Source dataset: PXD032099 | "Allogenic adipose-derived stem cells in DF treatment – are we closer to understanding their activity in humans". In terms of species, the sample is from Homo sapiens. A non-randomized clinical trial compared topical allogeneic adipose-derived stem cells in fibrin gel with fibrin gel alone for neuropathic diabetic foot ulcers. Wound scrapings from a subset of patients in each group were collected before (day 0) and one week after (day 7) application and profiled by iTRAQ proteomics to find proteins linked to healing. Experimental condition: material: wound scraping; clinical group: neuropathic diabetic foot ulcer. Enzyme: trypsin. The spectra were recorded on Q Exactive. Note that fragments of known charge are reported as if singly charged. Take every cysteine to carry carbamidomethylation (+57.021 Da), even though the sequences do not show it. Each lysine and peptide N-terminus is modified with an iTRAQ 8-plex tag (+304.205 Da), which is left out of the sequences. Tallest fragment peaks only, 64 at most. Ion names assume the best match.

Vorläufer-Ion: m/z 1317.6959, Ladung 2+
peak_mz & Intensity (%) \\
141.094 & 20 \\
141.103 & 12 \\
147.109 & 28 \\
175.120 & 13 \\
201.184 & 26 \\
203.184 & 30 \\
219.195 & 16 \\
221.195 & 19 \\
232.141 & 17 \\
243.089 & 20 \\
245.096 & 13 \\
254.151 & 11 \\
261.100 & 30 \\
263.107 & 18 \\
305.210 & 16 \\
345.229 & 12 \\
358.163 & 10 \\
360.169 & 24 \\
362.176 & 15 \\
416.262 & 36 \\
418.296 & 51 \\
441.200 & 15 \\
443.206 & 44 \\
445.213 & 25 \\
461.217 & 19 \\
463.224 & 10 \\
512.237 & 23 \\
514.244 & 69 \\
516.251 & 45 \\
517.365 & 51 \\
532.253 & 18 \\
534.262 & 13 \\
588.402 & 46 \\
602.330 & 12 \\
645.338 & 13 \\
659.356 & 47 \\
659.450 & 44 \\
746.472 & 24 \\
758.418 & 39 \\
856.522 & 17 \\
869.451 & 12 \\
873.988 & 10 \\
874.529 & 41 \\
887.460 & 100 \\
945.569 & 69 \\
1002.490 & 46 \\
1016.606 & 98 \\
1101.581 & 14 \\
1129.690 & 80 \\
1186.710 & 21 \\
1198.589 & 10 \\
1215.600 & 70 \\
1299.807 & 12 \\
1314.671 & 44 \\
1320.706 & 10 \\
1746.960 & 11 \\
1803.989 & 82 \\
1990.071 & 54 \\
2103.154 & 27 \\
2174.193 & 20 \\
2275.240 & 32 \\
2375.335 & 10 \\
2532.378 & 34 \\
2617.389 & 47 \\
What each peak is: {"175.12": "y1", "232.14": "y2", "645.34": "y7", "758.42": "y8", "887.46": "y9", "1314.67": "y13", "869.45": "y9-H2O"}
Rank 1: FAQLELSRAGLEQELEAGVGGR
Est. probability: 0.80
Measured neutral mass: 2633.377 Da